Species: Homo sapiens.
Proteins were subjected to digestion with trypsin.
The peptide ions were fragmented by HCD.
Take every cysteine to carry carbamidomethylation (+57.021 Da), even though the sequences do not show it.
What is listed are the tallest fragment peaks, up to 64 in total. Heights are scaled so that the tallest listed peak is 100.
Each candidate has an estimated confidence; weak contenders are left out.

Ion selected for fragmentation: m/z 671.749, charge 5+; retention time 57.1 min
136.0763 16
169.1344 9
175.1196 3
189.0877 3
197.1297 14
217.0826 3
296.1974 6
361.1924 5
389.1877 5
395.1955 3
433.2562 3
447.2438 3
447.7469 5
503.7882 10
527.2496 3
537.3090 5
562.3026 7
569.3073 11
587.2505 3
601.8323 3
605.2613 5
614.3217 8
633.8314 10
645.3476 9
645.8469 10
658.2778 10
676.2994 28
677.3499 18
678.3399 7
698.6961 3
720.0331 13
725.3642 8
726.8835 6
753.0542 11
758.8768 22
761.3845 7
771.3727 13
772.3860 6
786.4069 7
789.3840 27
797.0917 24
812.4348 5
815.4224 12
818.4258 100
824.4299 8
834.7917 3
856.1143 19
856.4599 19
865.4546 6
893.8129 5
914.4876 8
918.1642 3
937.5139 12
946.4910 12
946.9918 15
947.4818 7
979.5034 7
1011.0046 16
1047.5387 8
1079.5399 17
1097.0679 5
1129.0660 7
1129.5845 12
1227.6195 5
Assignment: MSGLSEALLPVVHEYVLYSEMLM(+15.99)GVMKRR (confidence 50%); MSGLSEALLPVVHEYVLYSEMLMGVM(+15.99)KRR (confidence 45%)
The site of the modification is ambiguous.
Protein match: Sorting nexin-7 (SNX7, Q9UNH6)
Location: 260-288
Taxon: Homo sapiens
Measured neutral mass: 3353.709 Da
Fragment assignments for the leading candidate: 175.1196 y1, 447.2438 y7^2+, 503.7882 y8^2+, 569.3073 y9^2+, 633.8314 y10^2+, 677.3499 y11^2+, 758.8768 y12^2+, 815.4224 y13^2+, 946.4910 y15^2+, 1011.0046 y16^2+, 1079.5399 y17^2+, 720.0331 y17^3+, 1129.0660 y18^2+, 753.0542 y18^3+, 818.4258 y20^3+, 856.1143 y21^3+, 893.8129 y22^3+, 389.1877 b4, 605.2613 b6, 676.2994 b7, 789.3840 b8, 537.3090 y9-CH4SO^2+, 601.8323 y10-CH4SO^2+, 645.3476 y11-CH4SO^2+, 726.8835 y12-CH4SO^2+, 914.4876 y15-CH4SO^2+, 1047.5387 y17-CH4SO^2+, 1097.0679 y18-CH4SO^2+, 587.2505 b6-H2O, 771.3727 b8-H2O, 361.1924 a4, 761.3845 a8, 169.1344 int(PV-CO), 189.0877 int(SE-CO), 197.1297 int(PV), 217.0826 int(SE), 296.1974 int(PVV), 433.2562 int(PVVH), 562.3026 int(PVVHE), 725.3642 int(PVVHEY), 136.0763 imm(Y), 645.8469 y11-CH4SO^2+ isotope, 946.9918 y15^2+ isotope